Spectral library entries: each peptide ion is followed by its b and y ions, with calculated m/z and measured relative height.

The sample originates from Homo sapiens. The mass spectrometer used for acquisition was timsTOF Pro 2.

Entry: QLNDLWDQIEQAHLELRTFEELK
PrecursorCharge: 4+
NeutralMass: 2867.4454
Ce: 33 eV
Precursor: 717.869
x: [260.1969, 389.2395, 471.2198, 518.2953, 584.3038, 639.3586, 707.8881, 743.4066, 766.3981, 770.3832, 807.4359, 871.9572, 885.4101, 922.4993, 928.4993, 992.5286, 1013.4687, 1050.0420, 1052.0345, 1126.5527, 1143.0817, 1164.6259, 1199.6237, 1277.7100, 1485.8060]
height: [53, 72, 38, 53, 28, 64, 51, 52, 60, 25, 100, 77, 26, 29, 57, 63, 43, 50, 49, 71, 60, 19, 42, 31, 42]
annotation: ["y2+", "y3+", "b4+", "y8++", "b5+", "y10++", "y11++", "y12++", "y6+", "b6+", "y13++", "y14++", "b7+", "y7+", "y15++", "y16++", "b8+", "y17++", "b17++", "b9+", "y18++", "y9+", "y19++", "y10+", "y12+"]

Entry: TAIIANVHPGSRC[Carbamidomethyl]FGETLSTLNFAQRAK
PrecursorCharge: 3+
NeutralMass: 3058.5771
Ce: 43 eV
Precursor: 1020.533
x: [470.2973, 683.4086, 720.4152, 820.4676, 962.9885, 1072.0393, 1135.6218, 1189.0951, 1478.7961]
height: [75, 63, 67, 44, 54, 100, 69, 59, 58]
annotation: ["b5+", "b7+", "y6+", "b8+", "b18++", "y19++", "y10+", "y21++", "y13+"]

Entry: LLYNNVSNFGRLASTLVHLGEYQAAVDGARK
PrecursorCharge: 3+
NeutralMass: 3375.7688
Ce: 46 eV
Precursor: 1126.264
x: [431.2725, 546.2994, 716.4050, 787.4421, 915.5007, 932.0098, 1057.0813, 1128.1163, 1264.6281]
height: [67, 66, 96, 80, 34, 98, 100, 67, 40]
annotation: ["y4+", "y5+", "y7+", "y8+", "y9+", "b17++", "b19++", "y21++", "y12+"]

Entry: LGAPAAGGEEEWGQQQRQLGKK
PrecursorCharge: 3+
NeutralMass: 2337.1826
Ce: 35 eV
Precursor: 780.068
x: [339.2027, 410.2398, 429.2694, 481.2769, 538.2984, 573.3719, 595.3198, 678.8784, 724.3624, 743.3997, 853.4050, 872.4423, 900.9530, 929.4637, 964.9823, 982.4476, 1000.5009, 1049.0272, 1084.5458, 1113.0565, 1485.7921]
height: [4, 24, 47, 47, 55, 38, 21, 40, 68, 42, 44, 21, 4, 43, 58, 26, 59, 100, 28, 41, 30]
annotation: ["b4+", "b5+", "y7++", "b6+", "b7+", "y5+", "b8+", "y11++", "b9+", "y12++", "b10+", "y14++", "y15++", "y16++", "y17++", "b11+", "y18++", "y19++", "y20++", "y21++", "y12+"]

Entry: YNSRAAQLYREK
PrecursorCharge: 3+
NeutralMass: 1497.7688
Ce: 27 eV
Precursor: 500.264
x: [432.2565, 595.3198, 611.3386, 668.3600, 676.8389, 708.4039, 791.3795, 978.5367]
height: [42, 63, 100, 32, 55, 18, 40, 36]
annotation: ["y3+", "y4+", "y10++", "y11++", "b11++", "y5+", "b7+", "y8+"]

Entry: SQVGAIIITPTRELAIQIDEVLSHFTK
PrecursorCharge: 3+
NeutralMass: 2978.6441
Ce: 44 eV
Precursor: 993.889
x: [216.0979, 372.1878, 395.2289, 443.2249, 480.7611, 532.2878, 538.2745, 556.3090, 619.3198, 669.3930, 715.3879, 732.4039, 775.9487, 782.4771, 831.4723, 871.9698, 883.5247, 896.5200, 960.5149, 1049.0706, 1075.0968, 1075.5419, 1099.5944, 1124.6310, 1156.1365, 1188.6259, 1212.6785, 1269.2205, 1304.7390, 1316.6844, 1333.2498, 1382.7841, 1479.8529, 1500.8057]
height: [66, 58, 62, 51, 52, 39, 76, 37, 42, 41, 48, 26, 49, 100, 55, 54, 31, 49, 13, 51, 28, 46, 49, 36, 41, 21, 36, 46, 29, 23, 52, 46, 4, 13]
annotation: ["b2+", "b4+", "y3+", "b5+", "y8++", "y4+", "y9++", "b6+", "y5+", "b7+", "y12++", "y6+", "b15++", "b8+", "y7+", "y15++", "b9+", "b17++", "y8+", "y18++", "b20++", "y9+", "y19++", "b21++", "y20++", "y10+", "y21++", "y22++", "y23++", "y11+", "y24++", "y25++", "b14+", "y13+"]

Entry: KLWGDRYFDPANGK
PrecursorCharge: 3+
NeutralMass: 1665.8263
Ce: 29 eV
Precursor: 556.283
x: [242.1863, 301.1506, 318.1772, 378.7112, 389.2143, 428.2656, 460.2429, 486.2671, 533.7771, 534.2671, 591.2905, 591.7805, 600.3140, 601.2940, 620.2913, 639.8170, 713.3309, 732.3569, 748.3624, 760.8677, 769.8730, 911.4258, 919.4785, 1066.5469, 1067.5269, 1181.5739, 1182.5538, 1239.5753]
height: [12, 14, 27, 20, 16, 38, 19, 54, 14, 14, 25, 23, 16, 25, 49, 18, 100, 27, 7, 7, 53, 11, 14, 8, 4, 4, 3, 9]
annotation: ["b2+", "y6++", "y3+", "b6++", "y4+", "b3+", "b7++", "y5+", "b8++", "y9++", "b9++", "y10++", "b5+", "y6+", "y11++", "b10++", "y12++", "b12++", "y7+", "b13++", "y13++", "y8+", "b7+", "b8+", "y9+", "b9+", "y10+", "y11+"]

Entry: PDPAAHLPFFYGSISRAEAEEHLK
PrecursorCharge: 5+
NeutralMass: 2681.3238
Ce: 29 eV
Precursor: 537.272
x: [295.1401, 397.2558, 452.2140, 585.2991, 589.2729, 641.8411, 655.3409, 685.3572, 702.3569, 713.8679, 757.3774, 795.3995, 855.4207, 868.9338, 1116.0658]
height: [25, 31, 21, 100, 17, 21, 14, 19, 15, 29, 24, 29, 22, 37, 36]
annotation: ["b6++", "y3+", "b5+", "y10++", "b6+", "y11++", "y5+", "y12++", "b7+", "y13++", "b14++", "y14++", "y7+", "y15++", "y19++"]

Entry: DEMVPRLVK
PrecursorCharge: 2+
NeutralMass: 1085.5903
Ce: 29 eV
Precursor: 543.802
x: [245.0768, 246.1812, 359.2653, 376.1173, 475.1857, 515.3664, 612.4191, 711.4875, 728.3396, 842.5281, 940.4921]
height: [46, 90, 72, 57, 66, 57, 100, 61, 56, 52, 36]
annotation: ["b2+", "y2+", "y3+", "b3+", "b4+", "y4+", "y5+", "y6+", "b6+", "y7+", "b8+"]

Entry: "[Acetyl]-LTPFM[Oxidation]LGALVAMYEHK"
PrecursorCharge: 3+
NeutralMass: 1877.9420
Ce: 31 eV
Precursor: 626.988
x: [284.1717, 288.6425, 354.1627, 389.6812, 413.2143, 439.2155, 495.7575, 576.2776, 707.3181, 778.3552, 877.4236, 990.5077, 1061.5448, 1231.6504]
height: [39, 22, 24, 24, 20, 21, 13, 100, 51, 70, 30, 16, 9, 10]
annotation: ["y2+", "y4++", "y5++", "y6++", "y3+", "y7++", "y8++", "y4+", "y5+", "y6+", "y7+", "y8+", "y9+", "y11+"]

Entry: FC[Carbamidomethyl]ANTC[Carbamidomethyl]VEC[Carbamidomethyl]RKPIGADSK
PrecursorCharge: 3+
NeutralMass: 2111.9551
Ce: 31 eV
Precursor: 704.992
x: [308.1064, 349.1718, 379.1435, 493.1864, 594.2341, 630.8219, 687.3672, 754.2647, 760.3714, 810.8953, 867.9167, 903.4353, 940.4160, 983.4506, 983.9321]
height: [76, 33, 32, 54, 18, 47, 31, 36, 87, 56, 65, 79, 100, 45, 16]
annotation: ["b2+", "y3+", "b3+", "b4+", "b5+", "y11++", "y7+", "b6+", "y13++", "y14++", "y15++", "y16++", "b16++", "y17++", "b17++"]